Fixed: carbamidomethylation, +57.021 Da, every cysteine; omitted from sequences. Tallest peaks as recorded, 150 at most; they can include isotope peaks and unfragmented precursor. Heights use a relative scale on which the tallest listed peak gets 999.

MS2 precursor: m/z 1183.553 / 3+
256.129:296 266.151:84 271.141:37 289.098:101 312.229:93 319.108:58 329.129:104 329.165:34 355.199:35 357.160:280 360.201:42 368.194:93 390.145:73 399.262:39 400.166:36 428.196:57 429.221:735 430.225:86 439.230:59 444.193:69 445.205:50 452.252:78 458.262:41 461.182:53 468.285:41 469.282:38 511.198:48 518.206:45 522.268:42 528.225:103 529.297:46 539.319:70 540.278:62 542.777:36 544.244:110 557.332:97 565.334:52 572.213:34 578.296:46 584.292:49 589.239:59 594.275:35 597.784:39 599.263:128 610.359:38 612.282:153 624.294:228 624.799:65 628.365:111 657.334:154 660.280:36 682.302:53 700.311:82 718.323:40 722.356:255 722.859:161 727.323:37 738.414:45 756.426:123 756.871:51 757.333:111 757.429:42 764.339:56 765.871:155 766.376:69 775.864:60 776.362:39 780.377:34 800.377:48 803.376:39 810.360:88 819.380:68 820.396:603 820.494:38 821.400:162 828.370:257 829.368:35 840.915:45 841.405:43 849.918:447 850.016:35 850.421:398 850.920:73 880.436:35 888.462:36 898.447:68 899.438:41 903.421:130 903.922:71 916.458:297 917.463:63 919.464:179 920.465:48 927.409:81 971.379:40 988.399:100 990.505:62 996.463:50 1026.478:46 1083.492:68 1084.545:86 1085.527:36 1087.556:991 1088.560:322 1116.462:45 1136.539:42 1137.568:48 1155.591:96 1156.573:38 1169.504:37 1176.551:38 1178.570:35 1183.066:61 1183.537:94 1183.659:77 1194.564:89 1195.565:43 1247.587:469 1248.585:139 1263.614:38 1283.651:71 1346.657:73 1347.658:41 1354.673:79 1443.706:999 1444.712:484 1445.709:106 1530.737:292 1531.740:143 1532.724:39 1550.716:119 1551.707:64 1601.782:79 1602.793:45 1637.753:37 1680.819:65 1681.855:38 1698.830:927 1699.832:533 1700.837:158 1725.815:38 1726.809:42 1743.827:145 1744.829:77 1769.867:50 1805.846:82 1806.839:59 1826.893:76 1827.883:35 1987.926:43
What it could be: no peptide assigned
Neutral mass: 3547.637 Da

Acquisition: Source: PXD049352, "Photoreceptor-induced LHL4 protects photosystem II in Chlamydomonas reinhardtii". Sample source (organism): Chlamydomonas reinhardtii. Protein cleavage by trypsin. Note that the instrument was Orbitrap Exploris 480.